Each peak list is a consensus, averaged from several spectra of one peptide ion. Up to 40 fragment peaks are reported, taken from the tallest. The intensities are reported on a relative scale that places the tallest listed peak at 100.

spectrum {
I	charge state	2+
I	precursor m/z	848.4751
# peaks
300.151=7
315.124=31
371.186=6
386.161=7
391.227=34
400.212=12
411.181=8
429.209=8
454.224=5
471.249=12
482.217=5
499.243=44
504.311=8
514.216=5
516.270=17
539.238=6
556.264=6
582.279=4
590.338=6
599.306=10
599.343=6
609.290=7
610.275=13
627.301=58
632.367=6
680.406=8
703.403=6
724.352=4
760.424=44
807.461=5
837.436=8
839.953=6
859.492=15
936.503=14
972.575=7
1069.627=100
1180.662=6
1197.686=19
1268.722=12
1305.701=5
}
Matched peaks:
y3+	391.227
y4+	504.311
y5+	632.367
y6+	703.403
y7+	760.424
y8+	859.492
y9+	972.575
y10+	1069.627
y11+	1197.686
y11++	599.343
y12+	1268.722
b3+	315.124
b5+	499.243
b6+	627.301
b7+	724.352
b8+	837.436
b9+	936.503
b13+	1305.701
y11-NH3+	1180.662
b4-NH3+	411.181
b5-NH3+	482.217
b6-H2O+	609.290
b6-NH3+	610.275
a5+	471.249
a6+	599.306
prec-NH3++	839.953
int DLA	300.151
Best hit: AQDLAQPLVGAQIPFK
Confidence: almost certain
Other candidates: none found
Chemical formula: C78H126N20O22; Theoretical neutral mass: 1694.9356 Da; Intensity explained: 84%; Backbone bonds with an ion: 11 of 15

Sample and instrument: The sample material stems from Zea mays. Note that fragmentation was by CID.